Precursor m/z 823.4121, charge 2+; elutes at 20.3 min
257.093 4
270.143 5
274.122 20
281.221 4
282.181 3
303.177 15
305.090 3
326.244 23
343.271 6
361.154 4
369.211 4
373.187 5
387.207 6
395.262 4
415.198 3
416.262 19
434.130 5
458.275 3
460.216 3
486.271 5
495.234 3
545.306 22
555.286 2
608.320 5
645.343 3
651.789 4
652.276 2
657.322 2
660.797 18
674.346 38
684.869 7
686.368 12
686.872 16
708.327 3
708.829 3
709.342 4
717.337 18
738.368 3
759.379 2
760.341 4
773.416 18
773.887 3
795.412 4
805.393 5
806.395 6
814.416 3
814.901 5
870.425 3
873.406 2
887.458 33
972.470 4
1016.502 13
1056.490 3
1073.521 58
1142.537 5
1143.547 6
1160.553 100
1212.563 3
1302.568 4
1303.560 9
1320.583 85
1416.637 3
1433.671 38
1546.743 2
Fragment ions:
303.18  y2
416.26  y3
545.31  y4
674.35  y5
773.42  y6
887.46  y7
1016.50  y8
1073.52  y9
1160.55  y10
1320.58  y11
660.80  y11++
1433.67  y12
717.34  y12++
1546.74  y13
773.89  y13++
326.24  b3
486.27  b4
759.38  b7
873.41  b8
972.47  b9
657.32  y5-NH3
870.43  y7-NH3
1056.49  y9-NH3
1142.54  y10-H2O
1302.57  y11-H2O
1303.56  y11-NH3
651.79  y11-H2O++
652.28  y11-NH3++
1416.64  y12-NH3
708.33  y12-H2O++
708.83  y12-NH3++
1212.56  b11-H2O
814.42  parent-H2O++
814.90  parent-NH3++
274.12  internal LC[Carbamidomethyl]
305.09  internal C[Carbamidomethyl]SG
361.15  internal LC[Carbamidomethyl]S
387.21  internal LLC[Carbamidomethyl]
434.13  internal C[Carbamidomethyl]SGE
1143.55  y10-H2O isotope
Match: VLLC[Carbamidomethyl]SGENVEELQR - confident
PTMs: carbamidomethylation on C4
Mass error: -2.7 ppm
Bond coverage: 12 of 13
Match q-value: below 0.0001
Measured neutral mass: 1644.810 Da
Residues whose order the peaks leave open: Q13-R14

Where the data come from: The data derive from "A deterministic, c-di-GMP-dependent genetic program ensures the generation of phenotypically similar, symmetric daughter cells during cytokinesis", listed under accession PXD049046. The sample was sourced from Myxococcus xanthus. Conditions of this sample: material: cells; treatment: biotin 100 µM and cephalexin 35 µg/ml; time: 4 h; medium: 1% CTT liquid medium; extract: streptavidin enrichment of biotinylated proteins, on-bead tryptic digest. Proteins were cut into peptides with trypsin. Spectra from Orbitrap Exploris 480, fragmentation method HCD.